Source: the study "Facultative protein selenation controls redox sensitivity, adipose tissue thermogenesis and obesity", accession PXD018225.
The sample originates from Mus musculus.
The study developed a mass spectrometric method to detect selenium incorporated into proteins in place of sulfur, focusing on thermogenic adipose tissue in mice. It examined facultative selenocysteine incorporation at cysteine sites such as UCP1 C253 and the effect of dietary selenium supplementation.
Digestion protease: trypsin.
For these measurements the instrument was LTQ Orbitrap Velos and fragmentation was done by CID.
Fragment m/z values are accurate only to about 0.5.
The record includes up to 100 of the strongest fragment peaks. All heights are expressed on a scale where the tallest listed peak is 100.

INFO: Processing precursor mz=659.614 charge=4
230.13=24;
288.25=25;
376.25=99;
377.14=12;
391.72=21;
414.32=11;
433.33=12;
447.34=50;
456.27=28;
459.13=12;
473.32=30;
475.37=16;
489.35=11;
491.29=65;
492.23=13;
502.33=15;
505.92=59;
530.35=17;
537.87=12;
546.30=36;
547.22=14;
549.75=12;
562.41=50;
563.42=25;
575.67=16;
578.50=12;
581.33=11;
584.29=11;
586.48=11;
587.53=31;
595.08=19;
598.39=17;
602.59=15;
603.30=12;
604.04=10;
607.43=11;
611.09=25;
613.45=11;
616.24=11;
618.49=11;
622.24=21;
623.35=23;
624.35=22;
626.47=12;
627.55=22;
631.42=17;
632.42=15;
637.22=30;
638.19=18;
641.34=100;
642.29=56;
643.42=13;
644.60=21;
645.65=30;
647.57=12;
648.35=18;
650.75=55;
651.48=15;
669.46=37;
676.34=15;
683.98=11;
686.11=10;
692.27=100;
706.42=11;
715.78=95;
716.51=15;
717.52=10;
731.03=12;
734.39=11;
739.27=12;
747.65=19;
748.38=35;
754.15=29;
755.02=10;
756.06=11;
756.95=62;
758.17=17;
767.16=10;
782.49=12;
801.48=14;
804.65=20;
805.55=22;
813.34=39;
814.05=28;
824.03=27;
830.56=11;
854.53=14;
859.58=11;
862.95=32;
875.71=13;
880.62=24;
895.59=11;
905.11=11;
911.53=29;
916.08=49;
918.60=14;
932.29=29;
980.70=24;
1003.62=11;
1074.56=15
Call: [TMT6plex]-IAIAALEVLEEENLAENADK[TMT6plex] + a sodium ion in place of a proton (+21.982 Da) (site open) 90%
Protein match: Ornithine aminotransferase, mitochondrial (Oat, P29758)
Protein positions: 332-351
Species: Mus musculus
Ion assignments: y10^2 = 692.27, y1 = 376.25, y2 = 491.29, y11^2 = 756.95, y3 = 562.41, y12^2 = 813.34, b5 = 669.46, y13^2 = 862.95, y2-H2O = 473.32, b7 = 911.53, y3 isotope = 563.42, b16^2 = 980.70, b4 = 598.39, y4 = 676.34, b5-H2O = 651.48, y2 isotope = 492.23, b6 = 782.49, y1 isotope = 377.14, b15^2 = 905.11, b2 = 414.32, b12^2 = 756.06